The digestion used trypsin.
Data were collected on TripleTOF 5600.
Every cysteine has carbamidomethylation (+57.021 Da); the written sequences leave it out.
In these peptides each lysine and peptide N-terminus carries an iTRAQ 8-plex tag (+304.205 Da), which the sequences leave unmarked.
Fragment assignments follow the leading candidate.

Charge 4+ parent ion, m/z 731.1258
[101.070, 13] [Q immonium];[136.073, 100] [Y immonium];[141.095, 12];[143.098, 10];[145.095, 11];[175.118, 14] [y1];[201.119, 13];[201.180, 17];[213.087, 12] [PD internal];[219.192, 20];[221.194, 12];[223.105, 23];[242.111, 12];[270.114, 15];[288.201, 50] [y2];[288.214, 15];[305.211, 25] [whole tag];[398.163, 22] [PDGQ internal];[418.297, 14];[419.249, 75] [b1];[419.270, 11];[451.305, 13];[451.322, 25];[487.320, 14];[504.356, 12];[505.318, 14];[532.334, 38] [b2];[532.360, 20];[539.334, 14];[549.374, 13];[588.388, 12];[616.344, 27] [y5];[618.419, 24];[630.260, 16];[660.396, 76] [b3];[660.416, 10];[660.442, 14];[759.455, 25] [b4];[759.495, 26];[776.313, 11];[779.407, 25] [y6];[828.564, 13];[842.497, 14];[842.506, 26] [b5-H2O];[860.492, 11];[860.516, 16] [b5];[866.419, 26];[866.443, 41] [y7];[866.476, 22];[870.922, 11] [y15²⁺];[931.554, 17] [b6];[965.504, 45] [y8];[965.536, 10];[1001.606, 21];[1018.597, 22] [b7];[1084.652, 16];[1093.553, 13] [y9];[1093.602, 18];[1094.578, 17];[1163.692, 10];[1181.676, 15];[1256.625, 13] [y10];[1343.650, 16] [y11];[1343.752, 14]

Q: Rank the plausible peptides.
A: NLQVTASYPDGQSYQVSYNVDLR
Chance of being right: 99%

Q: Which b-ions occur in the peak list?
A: b1, b2, b3, b4, b5, b6 and b7.

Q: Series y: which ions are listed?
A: y1, y2, y5, y6, y7, y8, y9, y10, y11 and y15.

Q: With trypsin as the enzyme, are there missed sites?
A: Zero missed sites.

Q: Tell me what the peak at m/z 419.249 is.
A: m/z 419.249 is labelled b1, which refers to the first residue (N), charge 1+.